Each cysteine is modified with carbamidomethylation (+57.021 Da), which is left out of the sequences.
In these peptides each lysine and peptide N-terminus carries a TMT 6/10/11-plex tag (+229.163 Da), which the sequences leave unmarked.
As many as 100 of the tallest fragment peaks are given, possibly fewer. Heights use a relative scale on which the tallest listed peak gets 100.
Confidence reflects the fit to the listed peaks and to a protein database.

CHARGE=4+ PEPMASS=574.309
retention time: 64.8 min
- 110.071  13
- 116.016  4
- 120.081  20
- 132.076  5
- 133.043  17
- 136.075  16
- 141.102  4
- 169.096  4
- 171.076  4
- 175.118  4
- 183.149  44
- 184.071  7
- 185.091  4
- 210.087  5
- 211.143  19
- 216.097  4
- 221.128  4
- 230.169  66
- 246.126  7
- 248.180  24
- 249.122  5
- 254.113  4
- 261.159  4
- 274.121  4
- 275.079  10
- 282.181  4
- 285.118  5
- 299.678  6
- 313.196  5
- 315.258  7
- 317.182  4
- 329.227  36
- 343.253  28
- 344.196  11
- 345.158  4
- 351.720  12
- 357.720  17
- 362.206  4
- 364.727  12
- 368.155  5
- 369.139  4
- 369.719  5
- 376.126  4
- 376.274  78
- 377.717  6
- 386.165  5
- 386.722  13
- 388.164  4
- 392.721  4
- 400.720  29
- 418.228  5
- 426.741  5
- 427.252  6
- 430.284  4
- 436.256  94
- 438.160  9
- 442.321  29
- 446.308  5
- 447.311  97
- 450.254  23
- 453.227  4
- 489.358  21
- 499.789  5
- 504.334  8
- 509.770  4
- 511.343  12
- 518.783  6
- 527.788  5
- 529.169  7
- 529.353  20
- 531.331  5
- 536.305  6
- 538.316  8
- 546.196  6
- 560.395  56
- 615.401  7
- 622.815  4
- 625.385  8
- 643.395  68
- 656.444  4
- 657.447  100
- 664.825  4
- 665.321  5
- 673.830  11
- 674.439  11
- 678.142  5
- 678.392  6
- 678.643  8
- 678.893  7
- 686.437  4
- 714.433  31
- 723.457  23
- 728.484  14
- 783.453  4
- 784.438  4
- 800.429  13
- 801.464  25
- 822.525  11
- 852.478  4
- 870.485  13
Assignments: {"376.274": "y1+", "447.311": "y2+", "560.395": "y3+", "657.447": "y4+", "329.227": "y4++", "343.253": "b1+", "442.321": "b2+", "529.353": "b3+", "643.395": "b4+", "714.433": "b5+", "801.464": "b6+", "430.284": "y2-NH3+", "511.343": "b3-H2O+", "625.385": "b4-H2O+", "783.453": "b6-H2O+", "784.438": "b6-NH3+", "315.258": "a1+", "615.401": "a4+", "686.437": "a5+", "183.149": "internal PL-CO", "185.091": "internal SP", "211.143": "internal PL", "216.097": "internal TN", "246.126": "internal CL-CO", "274.121": "internal CL", "275.079": "internal NC", "282.181": "internal PLA", "376.126": "internal TNC", "388.164": "internal NCL", "133.043": "Imm-C(cam)", "230.169": "cleaved tag"}
Peptide call: IVSNASCTTNCLSPLAK (confidence 0.99)
Theoretical neutral mass: 2293.2176 Da
Explained intensity: 55%
Backbone bonds with an ion: 10 of 16
Protein match: Glyceraldehyde-3-phosphate dehydrogenase (Gapdhrt, S4R1W1)
Position in protein: 144-160
Organism: Mus musculus

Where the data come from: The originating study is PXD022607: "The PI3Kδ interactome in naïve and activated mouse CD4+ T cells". The sample was taken from Mus musculus. Cleaved with trypsin. Measured on Q Exactive Plus (HCD).